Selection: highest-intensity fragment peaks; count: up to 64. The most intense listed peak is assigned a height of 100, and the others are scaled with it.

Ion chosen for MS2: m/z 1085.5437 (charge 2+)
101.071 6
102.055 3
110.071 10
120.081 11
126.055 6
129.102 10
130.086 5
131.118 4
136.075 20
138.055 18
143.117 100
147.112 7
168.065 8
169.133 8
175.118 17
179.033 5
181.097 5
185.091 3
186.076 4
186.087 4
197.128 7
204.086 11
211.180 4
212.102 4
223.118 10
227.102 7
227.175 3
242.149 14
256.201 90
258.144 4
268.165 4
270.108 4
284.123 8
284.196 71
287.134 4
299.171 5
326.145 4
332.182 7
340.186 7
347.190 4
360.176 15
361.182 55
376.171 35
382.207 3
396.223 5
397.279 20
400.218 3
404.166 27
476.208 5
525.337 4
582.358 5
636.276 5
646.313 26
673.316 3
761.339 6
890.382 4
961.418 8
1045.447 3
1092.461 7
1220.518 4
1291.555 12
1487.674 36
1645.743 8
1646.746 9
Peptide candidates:
* [Carbamidomethyl]-ILLQGTPVAQMAEDAVDGER - 0.75
* another sequence or form - 0.25
Observed mass: 2169.073 Da
Assignments:
m/z 101.071: imm Q
m/z 102.055: imm E
m/z 143.117: a1+
m/z 169.133: internal PV-CO
m/z 175.118: y1+
m/z 186.087: internal QG
m/z 197.128: internal PV
m/z 227.175: internal LL
m/z 242.149: internal LQ
m/z 256.201: a2+
m/z 268.165: internal PVA
m/z 284.196: b2+
m/z 287.134: y2-NH3+
m/z 299.171: internal LQG
m/z 361.182: y3+
m/z 396.223: internal PVAQ
m/z 397.279: b3+
m/z 400.218: internal LQGT
m/z 476.208: y4+
m/z 525.337: b4+
m/z 582.358: b5+
m/z 646.313: y6+
m/z 761.339: y7+
m/z 890.382: y8+
m/z 961.418: y9+
m/z 1092.461: y10+
m/z 1220.518: y11+
m/z 1291.555: y12+
m/z 1487.674: y14+
m/z 1645.743: y16+
m/z 1646.746: y16+ isotope

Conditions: The sample was obtained from Rattus norvegicus. Conditions of this sample: method: nanoLC-MS/MS, data-dependent acquisition, label-free. Proteins were cut into peptides with trypsin.